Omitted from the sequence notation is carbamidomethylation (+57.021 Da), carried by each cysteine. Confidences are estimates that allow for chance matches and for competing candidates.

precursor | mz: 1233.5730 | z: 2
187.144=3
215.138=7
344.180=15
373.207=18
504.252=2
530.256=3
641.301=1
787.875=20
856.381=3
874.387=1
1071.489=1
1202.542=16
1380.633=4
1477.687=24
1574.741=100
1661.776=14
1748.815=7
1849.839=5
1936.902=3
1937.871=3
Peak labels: 373.207 (y3), 504.252 (y4), 641.301 (y5), 1380.633 (y11), 1477.687 (y12), 1574.741 (y13), 787.875 (y13^2), 1661.776 (y14), 1748.815 (y15), 1849.839 (y16), 1936.902 (y17), 215.138 (b2), 344.180 (b3), 530.256 (b4), 874.387 (b8-H2O), 187.144 (a2)
Peptide: TLEWSTSSPPPFYNFAHMPEK (fairly confident); else TIEWSTSSPPPFYNFAHMPEK (doubtful)
Mass alone cannot separate the I and L versions.
PTMs: none | Chemical formula: C115H160N26O33S | Explained intensity: 91% | Backbone bonds with an ion: 12 of 20 | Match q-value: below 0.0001

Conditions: Sample species: Pseudomonas putida KT2440. Sample conditions: strain: PaW85 (KT2440 isogenic); material: whole cells; genotype: rluA deletion; medium: M9 glucose + casamino acids; time: mid-log phase. Protease used: trypsin. The peptides were measured on LTQ Orbitrap XL.